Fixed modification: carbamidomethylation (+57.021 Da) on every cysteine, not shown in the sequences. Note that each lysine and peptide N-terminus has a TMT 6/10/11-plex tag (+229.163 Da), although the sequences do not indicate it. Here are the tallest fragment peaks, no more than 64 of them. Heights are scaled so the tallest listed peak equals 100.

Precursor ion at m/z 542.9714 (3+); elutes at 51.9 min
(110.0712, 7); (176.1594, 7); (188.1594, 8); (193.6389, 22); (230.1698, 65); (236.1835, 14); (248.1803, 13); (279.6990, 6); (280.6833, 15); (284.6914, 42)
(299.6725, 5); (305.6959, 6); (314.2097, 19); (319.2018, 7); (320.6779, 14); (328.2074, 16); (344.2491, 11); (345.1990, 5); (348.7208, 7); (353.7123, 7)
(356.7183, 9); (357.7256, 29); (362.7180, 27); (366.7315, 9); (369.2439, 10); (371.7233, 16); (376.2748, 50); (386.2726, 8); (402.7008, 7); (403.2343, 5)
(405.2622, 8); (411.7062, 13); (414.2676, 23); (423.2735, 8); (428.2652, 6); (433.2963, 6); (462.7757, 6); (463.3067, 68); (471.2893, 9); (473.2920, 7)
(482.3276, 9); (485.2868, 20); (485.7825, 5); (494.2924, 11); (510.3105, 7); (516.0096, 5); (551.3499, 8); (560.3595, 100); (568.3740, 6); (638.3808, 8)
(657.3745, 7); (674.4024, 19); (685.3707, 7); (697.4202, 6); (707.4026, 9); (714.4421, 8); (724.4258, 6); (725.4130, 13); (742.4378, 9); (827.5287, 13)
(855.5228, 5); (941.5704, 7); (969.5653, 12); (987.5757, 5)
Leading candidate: RLS[+79.9663]SSLNPSK - strong, 95%
PTMs: phosphorylation on S3 | Formula: C61[13C]8H122N17[15N]2O23P | Calculated mass: 1625.8908 Da | Protein match: Serine/threonine-protein kinase ATR (ATR, Q13535) | Position in protein: 433-442 | Species: Homo sapiens
Marked peaks:
- 376.27: y1
- 463.31: y2
- 560.36: y3
- 280.68: y3(2+)
- 674.40: y4
- 386.27: b1
- 193.64: b1(2+)
- 657.37: y4-17
- 482.33: b2-17
- 568.37: b3-98
- 284.69: b3-98(2+)
- 328.21: b4-98(2+)
- 742.44: b5-98
- 371.72: b5-98(2+)
- 411.71: b5-18(2+)
- 855.52: b6-98
- 428.27: b6-98(2+)
- 969.57: b7-98
- 485.29: b7-98(2+)
- 510.31: precursor-98(3+)
- 230.17: cleaved tag

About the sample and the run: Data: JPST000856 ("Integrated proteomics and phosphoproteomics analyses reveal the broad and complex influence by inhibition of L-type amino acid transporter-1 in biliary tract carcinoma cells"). The origin of the sample is Homo sapiens. Experimental condition: strain: KKU-213; material: biliary tract cancer cells; extract: IMAC phosphopeptide enrichment. Proteolysis was carried out with trypsin. The measurements were made on Q Exactive.